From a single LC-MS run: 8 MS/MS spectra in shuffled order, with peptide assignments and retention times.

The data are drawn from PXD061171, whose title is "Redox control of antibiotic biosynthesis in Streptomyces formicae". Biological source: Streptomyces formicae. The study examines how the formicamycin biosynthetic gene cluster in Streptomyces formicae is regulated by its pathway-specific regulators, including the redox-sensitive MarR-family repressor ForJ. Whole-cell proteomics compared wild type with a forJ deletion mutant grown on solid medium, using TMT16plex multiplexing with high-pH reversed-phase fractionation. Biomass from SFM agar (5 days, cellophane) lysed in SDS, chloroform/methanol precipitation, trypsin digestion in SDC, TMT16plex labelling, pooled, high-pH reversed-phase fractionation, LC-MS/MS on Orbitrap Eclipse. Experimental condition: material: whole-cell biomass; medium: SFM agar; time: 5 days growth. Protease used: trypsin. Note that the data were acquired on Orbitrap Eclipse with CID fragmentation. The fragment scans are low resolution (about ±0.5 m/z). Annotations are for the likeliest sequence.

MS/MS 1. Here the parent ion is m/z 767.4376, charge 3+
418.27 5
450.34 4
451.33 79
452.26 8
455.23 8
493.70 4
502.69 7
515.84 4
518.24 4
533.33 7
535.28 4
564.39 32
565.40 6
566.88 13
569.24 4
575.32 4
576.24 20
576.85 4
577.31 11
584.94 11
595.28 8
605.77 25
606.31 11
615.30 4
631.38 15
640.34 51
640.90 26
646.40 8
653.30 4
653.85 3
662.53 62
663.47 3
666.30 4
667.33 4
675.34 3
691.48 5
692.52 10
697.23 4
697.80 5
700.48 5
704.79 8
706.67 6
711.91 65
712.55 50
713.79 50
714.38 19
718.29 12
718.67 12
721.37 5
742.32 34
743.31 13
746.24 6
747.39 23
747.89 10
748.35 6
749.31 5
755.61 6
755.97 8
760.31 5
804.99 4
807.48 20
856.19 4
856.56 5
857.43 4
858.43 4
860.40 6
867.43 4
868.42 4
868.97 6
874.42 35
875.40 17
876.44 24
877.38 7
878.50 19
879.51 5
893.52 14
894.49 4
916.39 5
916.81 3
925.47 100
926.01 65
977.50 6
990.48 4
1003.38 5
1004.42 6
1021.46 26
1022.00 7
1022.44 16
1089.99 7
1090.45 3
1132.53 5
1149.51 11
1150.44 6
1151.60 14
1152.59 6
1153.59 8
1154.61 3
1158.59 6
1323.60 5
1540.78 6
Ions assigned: y(1) +K[TMTpro] (451.33); y(2) +L (564.39); y(3) +Q (692.52); y(4) +D (807.48); y(5) +A (878.50); y(6) +V (977.50); y(10)++ (712.55); b(6) (990.48); b(7) +Y (1153.59); b(8)++ +G (605.77); b(9) +L (1323.60); b(9)++ (662.53); b(10)++ +V (711.91); b(11)++ +A (747.39); b(13)++ +DQ (868.97); b(14)++ +L (925.47); y(1) isotope (452.26); y(2) isotope (565.40); y(5) isotope (879.51); b(7) isotope (1154.61)
Rank 1: [TMTpro]-DSQLELYGLVADQLK[TMTpro]
Assignment confidence: 99%
Alternative assignments: none
tR = 94.7 min

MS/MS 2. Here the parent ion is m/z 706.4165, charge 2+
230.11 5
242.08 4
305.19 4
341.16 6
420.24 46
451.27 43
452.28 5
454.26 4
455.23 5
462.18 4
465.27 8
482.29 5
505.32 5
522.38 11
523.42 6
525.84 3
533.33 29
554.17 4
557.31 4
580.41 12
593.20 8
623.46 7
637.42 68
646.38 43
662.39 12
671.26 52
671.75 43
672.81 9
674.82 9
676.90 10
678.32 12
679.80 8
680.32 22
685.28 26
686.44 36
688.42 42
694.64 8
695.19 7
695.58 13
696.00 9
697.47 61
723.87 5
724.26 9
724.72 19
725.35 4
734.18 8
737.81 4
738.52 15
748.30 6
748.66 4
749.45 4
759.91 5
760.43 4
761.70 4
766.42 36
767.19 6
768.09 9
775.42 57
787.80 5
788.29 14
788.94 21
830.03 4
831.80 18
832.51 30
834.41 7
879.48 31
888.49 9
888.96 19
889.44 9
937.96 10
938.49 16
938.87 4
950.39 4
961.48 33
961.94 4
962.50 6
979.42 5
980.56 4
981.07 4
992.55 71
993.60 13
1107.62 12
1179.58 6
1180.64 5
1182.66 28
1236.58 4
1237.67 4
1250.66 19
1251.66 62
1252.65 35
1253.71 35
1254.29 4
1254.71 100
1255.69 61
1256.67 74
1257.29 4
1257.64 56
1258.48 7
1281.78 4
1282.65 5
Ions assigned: y(1) +K[TMTpro] (451.27); y(2) +E (580.41); y(3) +G (637.42); y(4) +E (766.42); y(5) +L (879.48); y(6) +L (992.55); b(1) +[TMTpro]-D (420.24); b(2) +L (533.33); b(3) +L (646.38); b(4) +E (775.42); b(5) +G (832.51); b(6) +E (961.48); y(4)-H2O (748.30); a(2) (505.32); precursor-H2O++ (697.47); y(1) isotope (452.28); y(6) isotope (993.60)
Rank 1: [TMTpro]-DLLEGEK[TMTpro]
Assignment confidence: 99%
Alternative assignments: none
tR = 64.7 min

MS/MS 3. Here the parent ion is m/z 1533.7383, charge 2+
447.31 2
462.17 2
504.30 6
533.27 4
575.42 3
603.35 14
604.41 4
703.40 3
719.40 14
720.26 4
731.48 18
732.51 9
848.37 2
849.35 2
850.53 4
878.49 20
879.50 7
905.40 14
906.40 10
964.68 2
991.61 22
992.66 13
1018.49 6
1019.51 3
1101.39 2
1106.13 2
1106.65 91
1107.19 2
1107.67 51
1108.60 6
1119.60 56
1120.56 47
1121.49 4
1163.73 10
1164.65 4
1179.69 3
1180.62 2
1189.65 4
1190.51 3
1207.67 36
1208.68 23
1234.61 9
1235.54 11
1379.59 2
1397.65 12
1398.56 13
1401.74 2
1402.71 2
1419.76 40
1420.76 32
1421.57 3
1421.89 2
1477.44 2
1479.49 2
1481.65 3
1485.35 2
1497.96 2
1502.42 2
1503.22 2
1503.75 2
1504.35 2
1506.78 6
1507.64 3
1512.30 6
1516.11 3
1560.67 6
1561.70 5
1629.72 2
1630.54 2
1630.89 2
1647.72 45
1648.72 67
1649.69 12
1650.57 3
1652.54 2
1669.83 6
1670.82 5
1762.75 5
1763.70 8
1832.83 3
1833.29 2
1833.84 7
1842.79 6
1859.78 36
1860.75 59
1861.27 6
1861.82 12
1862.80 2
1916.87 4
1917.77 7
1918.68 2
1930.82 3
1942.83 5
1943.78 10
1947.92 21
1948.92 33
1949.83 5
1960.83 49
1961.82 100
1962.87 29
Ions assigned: y(4) (462.17); y(5) +A (533.27); y(6) +W (719.40); y(7) +E (848.37); y(8) +G (905.40); y(9) +L (1018.49); y(10) +T (1119.60); y(11) +D (1234.61); y(12) +Y (1397.65); y(13) +Y (1560.67); y(14) +S (1647.72); y(15) +D (1762.75); y(16) +P (1859.78); y(17) +T (1960.83); b(2) +[TMTpro]-AA (447.31); b(3) +G (504.30); b(4) +V (603.35); b(5) +Q (731.48); b(6) +F (878.49); b(7) +L (991.61); b(8) +D (1106.65); b(9) +T (1207.67); b(11) +PD (1419.76); b(12) +S (1506.78); b(13) +Y (1669.83); b(14) +Y (1832.83); b(15) +D (1947.92); y(12)-H2O (1379.59); y(14)-H2O (1629.72); y(16)-NH3 (1842.79); y(17)-H2O (1942.83); y(17)-NH3 (1943.78); b(9)-H2O (1189.65); b(11)-H2O (1401.74); b(11)-NH3 (1402.71); b(15)-NH3 (1930.82); a(4) (575.42); a(5) (703.40); a(6) (850.53); a(9) (1179.69); b(4) isotope (604.41); y(6) isotope (720.26); b(5) isotope (732.51); b(6) isotope (879.50); b(7) isotope (992.66); y(9) isotope (1019.51); y(10) isotope (1120.56); b(9)-H2O isotope (1190.51); b(9) isotope (1208.68); y(12) isotope (1398.56); b(11) isotope (1420.76); b(12) isotope (1507.64); y(13) isotope (1561.70); y(14)-H2O isotope (1630.54); b(13) isotope (1670.82)
Rank 1: [TMTpro]-AAGVQFLDTPDSYYDTLGEWAGETR
Assignment confidence: 99%
Alternative assignments: none
tR = 96.2 min

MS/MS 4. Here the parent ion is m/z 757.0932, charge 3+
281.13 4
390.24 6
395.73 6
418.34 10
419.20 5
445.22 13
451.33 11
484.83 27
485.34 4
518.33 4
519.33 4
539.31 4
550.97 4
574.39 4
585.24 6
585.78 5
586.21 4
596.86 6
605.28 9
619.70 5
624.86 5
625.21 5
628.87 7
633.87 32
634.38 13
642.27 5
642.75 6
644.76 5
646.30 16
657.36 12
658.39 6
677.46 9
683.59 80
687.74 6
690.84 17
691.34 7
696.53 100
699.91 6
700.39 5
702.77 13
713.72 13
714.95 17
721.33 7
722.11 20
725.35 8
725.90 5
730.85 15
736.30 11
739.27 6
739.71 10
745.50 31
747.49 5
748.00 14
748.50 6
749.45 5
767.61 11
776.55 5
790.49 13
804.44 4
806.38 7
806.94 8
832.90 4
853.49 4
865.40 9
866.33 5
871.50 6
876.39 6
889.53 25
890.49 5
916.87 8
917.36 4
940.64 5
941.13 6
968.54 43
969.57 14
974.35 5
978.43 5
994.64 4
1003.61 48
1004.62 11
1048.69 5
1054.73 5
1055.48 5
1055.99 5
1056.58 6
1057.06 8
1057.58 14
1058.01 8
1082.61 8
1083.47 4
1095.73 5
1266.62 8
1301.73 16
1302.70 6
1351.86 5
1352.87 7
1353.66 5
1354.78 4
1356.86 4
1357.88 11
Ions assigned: y(3) +SQR (390.24); y(5) +AL (574.39); y(9) (968.54); y(9)++ (484.83); y(10) +N (1082.61); y(12) +PS (1266.62); y(12)++ (633.87); y(13)++ +N (690.84); b(1) +[TMTpro]-L (418.34); b(3) +VC[Carbamidomethyl] (677.46); b(4) +I (790.49); b(5) +V (889.53); b(6) +N (1003.61); b(9) +PSN (1301.73); b(10)++ +P (699.91); b(11)++ +P (748.50); b(15)++ (940.64); y(8)-H2O (853.49); b(5) isotope (890.49); y(9) isotope (969.57); b(6) isotope (1004.62); y(10) isotope (1083.47); b(9) isotope (1302.70)
Rank 1: [TMTpro]-LVC[Carbamidomethyl]IVNPSNPPSLALSQR
Assignment confidence: 99%
Alternative assignments: none
tR = 84.0 min

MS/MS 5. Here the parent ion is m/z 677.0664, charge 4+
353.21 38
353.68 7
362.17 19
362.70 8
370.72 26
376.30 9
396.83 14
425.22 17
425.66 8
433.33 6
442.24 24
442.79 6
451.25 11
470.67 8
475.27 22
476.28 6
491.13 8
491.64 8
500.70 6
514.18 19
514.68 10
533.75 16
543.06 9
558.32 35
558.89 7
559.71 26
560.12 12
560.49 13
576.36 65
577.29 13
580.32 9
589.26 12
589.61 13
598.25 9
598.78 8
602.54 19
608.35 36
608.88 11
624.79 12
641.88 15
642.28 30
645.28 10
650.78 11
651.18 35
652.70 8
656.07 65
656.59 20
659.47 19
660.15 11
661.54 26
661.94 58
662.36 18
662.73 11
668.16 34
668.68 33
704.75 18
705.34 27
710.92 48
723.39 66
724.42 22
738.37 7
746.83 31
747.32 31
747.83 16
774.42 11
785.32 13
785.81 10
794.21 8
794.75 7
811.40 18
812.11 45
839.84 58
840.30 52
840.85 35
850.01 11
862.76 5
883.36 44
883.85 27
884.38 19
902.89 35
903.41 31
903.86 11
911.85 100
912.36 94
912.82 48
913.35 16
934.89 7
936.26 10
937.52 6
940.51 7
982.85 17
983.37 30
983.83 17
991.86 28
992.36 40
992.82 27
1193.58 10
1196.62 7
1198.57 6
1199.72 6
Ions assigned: y(8)++ (491.13); y(12)++ (746.83); y(13)++ +E (811.40); y(14)++ +G (839.84); y(16)++ +GS (912.36); y(16)+++ (608.35); y(17)++ +C[Carbamidomethyl] (992.36); y(17)+++ (661.94); y(18)+++ +F (710.92); b(1) +[TMTpro]-A (376.30); b(2) +V (475.27); b(3) +T (576.36); b(4) +F (723.39); b(6) +C[Carbamidomethyl]G (940.51); b(12)++ (794.21); b(13)++ +H (862.76); b(3)-H2O (558.32); b(5) or y(15)++ (883.36); b(2) isotope (476.28); b(3) isotope (577.29); b(4) isotope (724.42)
Rank 1: [TMTpro]-AVTFC[Carbamidomethyl]GSGEC[Carbamidomethyl]TIHPGYTDIC[Carbamidomethyl]R
Assignment confidence: 99%
Alternative assignments: none
tR = 65.0 min

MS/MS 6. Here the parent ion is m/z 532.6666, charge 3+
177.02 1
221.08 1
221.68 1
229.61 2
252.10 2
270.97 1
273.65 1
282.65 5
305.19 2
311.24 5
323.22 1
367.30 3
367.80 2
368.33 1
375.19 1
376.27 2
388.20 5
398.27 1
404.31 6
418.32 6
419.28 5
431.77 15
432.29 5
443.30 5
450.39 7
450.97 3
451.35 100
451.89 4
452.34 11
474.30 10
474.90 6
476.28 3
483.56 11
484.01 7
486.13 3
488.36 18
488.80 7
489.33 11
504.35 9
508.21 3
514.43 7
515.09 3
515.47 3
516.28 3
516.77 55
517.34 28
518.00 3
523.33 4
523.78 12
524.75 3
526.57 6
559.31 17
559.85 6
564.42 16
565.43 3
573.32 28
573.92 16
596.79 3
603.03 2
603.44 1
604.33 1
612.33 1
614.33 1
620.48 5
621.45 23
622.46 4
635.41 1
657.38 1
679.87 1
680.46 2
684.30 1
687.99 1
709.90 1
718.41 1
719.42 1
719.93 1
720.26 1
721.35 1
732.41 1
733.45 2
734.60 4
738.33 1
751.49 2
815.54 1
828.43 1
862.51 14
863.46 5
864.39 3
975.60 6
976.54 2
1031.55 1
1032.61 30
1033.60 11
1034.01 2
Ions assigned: y(1) +K[TMTpro] (451.35); y(2) +L (564.42); y(3) +G (621.45); y(3)++ (311.24); y(4) +L (734.60); b(5) (862.51); b(5)++ (431.77); b(6) +L (975.60); b(6)++ (488.36); b(7) +G (1032.61); b(7)++ (516.77); b(8)++ +L (573.32); y(2) isotope (565.43); y(3) isotope (622.46); b(5) isotope (863.46); b(6) isotope (976.54); b(7) isotope (1033.60)
Rank 1: [TMTpro]-DLLTDLGLK[TMTpro]
Assignment confidence: 99%
Alternative assignments: none
tR = 100.5 min

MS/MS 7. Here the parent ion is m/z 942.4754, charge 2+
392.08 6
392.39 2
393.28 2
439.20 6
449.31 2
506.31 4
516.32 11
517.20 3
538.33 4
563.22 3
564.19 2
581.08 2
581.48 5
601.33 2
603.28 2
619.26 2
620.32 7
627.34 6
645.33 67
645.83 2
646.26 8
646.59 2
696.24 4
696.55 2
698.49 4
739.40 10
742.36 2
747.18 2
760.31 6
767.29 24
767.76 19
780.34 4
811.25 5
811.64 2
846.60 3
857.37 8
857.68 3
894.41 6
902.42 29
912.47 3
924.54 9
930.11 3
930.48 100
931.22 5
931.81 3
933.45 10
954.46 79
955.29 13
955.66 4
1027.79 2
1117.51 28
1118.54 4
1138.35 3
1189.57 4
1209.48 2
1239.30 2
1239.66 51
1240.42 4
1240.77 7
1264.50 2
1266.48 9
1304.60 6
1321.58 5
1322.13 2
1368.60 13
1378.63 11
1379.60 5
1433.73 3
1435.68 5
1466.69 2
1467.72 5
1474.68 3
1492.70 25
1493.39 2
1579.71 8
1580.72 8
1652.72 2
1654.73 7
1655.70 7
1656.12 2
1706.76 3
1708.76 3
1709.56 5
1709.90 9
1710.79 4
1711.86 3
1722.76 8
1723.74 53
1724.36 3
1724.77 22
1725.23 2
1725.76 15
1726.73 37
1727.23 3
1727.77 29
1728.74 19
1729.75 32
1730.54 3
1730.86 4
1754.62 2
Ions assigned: y(4) (516.32); y(5) +E (645.33); y(6) +D (760.31); y(7) +P (857.37); y(8) +P (954.46); y(9) +Y (1117.51); y(11) +GF (1321.58); y(12) +G (1378.63); y(13) +G (1435.68); y(14) +G (1492.70); b(3) +[TMTpro]-SGG (506.31); b(4) +G (563.22); b(5) +G (620.32); b(6) +F (767.29); b(7) +Y (930.48); b(10) +PPD (1239.66); b(11) +E (1368.60); b(12) +V (1467.72); b(14) +IE (1709.90); y(5)-H2O (627.34); y(6)-H2O (742.36); y(11)-NH3 (1304.60); y(14)-H2O (1474.68); b(7)-H2O (912.47); a(6) (739.40); a(7) (902.42); precursor-H2O++ (933.45); y(4) isotope (517.20); y(8) isotope (955.29); y(9) isotope (1118.54); y(12) isotope (1379.60); b(14) isotope (1710.79)
Rank 1: [TMTpro]-SGGGGFYPPDEVIER
Assignment confidence: 99%
Alternative assignments: none
tR = 66.3 min

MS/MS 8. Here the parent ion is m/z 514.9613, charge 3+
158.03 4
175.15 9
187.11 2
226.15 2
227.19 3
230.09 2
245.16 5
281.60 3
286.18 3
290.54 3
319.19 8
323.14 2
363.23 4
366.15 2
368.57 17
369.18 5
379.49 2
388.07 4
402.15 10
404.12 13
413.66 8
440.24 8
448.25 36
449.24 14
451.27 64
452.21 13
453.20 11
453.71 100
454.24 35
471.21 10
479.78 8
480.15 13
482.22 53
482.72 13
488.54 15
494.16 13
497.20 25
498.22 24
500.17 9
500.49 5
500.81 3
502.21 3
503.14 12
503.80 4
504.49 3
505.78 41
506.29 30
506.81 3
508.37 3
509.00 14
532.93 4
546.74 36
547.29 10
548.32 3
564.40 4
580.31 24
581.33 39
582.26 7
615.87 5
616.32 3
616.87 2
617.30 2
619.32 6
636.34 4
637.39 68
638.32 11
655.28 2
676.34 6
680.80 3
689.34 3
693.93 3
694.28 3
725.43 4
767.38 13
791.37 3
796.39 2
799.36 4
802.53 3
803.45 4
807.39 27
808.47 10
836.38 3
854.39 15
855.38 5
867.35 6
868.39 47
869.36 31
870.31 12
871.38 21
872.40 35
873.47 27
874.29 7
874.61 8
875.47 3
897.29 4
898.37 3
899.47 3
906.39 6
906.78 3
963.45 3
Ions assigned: y(1) +K[TMTpro] (451.27); y(2) +E (580.31); y(3) +G (637.39); y(3)++ (319.19); y(4)++ +V (368.57); y(5) +M (867.35); b(2) +[TMTpro]-EI (547.29); b(3) +E (676.34); b(4) +M (807.39); b(4)++ (404.12); b(5) +V (906.39); b(5)++ (453.71); b(6) +G (963.45); b(6)++ (482.22); b(7)++ +E (546.74); precursor-H2O+++ (509.00); y(1) isotope (452.21); b(2) isotope (548.32); y(3) isotope (638.32); b(4) isotope (808.47)
Rank 1: [TMTpro]-EIEMVGEK[TMTpro]
Assignment confidence: 99%
Alternative assignments: none
tR = 64.9 min